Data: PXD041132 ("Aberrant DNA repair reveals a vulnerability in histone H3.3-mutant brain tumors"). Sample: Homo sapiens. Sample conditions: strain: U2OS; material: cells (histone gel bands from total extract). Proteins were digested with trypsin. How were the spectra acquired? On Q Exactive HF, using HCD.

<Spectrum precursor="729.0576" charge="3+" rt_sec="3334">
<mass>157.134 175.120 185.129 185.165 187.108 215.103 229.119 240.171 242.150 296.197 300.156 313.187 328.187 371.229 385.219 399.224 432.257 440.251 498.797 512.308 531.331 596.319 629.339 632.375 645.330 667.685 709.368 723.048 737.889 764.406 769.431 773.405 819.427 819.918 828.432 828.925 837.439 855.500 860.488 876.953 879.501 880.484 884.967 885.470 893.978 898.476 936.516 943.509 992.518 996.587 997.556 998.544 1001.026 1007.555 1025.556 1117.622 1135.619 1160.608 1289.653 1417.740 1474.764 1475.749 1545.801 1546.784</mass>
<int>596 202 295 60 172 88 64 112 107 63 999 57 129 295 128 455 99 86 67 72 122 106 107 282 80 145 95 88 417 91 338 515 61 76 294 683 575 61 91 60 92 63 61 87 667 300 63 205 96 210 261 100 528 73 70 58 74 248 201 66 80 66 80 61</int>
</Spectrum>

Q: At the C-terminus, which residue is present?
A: R (arginine).

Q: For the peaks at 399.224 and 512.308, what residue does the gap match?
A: Delta = 113.084; match: leucine or isoleucine (L/I) (residue mass 113.084).

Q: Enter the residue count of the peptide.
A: Peptide length = 19 residues.

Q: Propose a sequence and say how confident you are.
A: ALDVIQAGKEYVEHTVKER
Assignment confidence: firm

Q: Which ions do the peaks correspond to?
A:
  175.120 y1
  432.257 y3
  531.331 y4
  632.375 y5
  769.431 y6
  385.219 y6^2
  898.476 y7
  997.556 y8
  1160.608 y9
  1289.653 y10
  645.330 y10^2
  1417.740 y11
  709.368 y11^2
  1474.764 y12
  737.889 y12^2
  1545.801 y13
  773.405 y13^2
  837.439 y14^2
  893.978 y15^2
  943.509 y16^2
  629.339 y16^3
  1001.026 y17^2
  667.685 y17^3
  185.129 b2
  300.156 b3
  399.224 b4
  512.308 b5
  1025.556 b10
  764.406 y13-H2O^2
  828.432 y14-H2O^2
  828.925 y14-NH3^2
  884.967 y15-H2O^2
  885.470 y15-NH3^2
  992.518 y17-NH3^2
  879.501 b9-NH3
  440.251 b9-NH3^2
  1007.555 b10-H2O
  157.134 a2
  371.229 a4
  723.048 precursor-H2O^3
  187.108 internal-DV-CO
  215.103 internal-DV
  229.119 internal-LD
  242.150 internal-IQ
  313.187 internal-IQA
  328.187 internal-LDV